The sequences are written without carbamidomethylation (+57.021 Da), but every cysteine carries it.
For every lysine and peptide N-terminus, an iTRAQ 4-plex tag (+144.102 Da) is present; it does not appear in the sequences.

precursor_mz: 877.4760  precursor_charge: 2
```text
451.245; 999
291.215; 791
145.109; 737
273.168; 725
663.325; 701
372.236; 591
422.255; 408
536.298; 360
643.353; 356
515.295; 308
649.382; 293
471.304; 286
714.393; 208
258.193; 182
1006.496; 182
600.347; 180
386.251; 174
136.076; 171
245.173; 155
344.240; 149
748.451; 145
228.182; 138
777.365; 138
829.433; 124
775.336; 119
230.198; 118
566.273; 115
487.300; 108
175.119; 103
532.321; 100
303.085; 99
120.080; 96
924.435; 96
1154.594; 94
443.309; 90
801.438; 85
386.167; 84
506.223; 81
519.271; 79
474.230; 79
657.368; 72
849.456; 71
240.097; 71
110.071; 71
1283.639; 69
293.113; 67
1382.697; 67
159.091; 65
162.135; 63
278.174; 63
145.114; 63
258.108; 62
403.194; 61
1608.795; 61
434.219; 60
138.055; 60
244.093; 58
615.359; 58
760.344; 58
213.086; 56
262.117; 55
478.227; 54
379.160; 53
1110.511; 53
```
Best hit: QVVEGGYEVLNMK
Est. probability: 0.99
PTMs: only the fixed ones
Intensity explained: 51%
Bonds covered: 11 of 12
Observed mass: 1752.937 Da
Order not fixed by the main ion series: Y7-E8
Marked peaks:
mz,ion
136.076,imm Y
145.109,tag ion
244.093,EGG internal
245.173,a1
273.168,b1
291.215,y1
293.113,YE internal
344.240,a2
372.236,b2
422.255,y2
443.309,a3
471.304,b3
519.271,y3-NH3
536.298,y3
600.347,b4
649.382,y4
657.368,b5
714.393,b6
748.451,y5
1006.496,b8
1154.594,y9
1283.639,y10

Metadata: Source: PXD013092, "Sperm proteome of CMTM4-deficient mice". The material is from Mus musculus. The sample: material: sperm; itraq mix: Cmtm4 knockout and wild type. The proteins underwent trypsin digestion. Instrument = Q Exactive.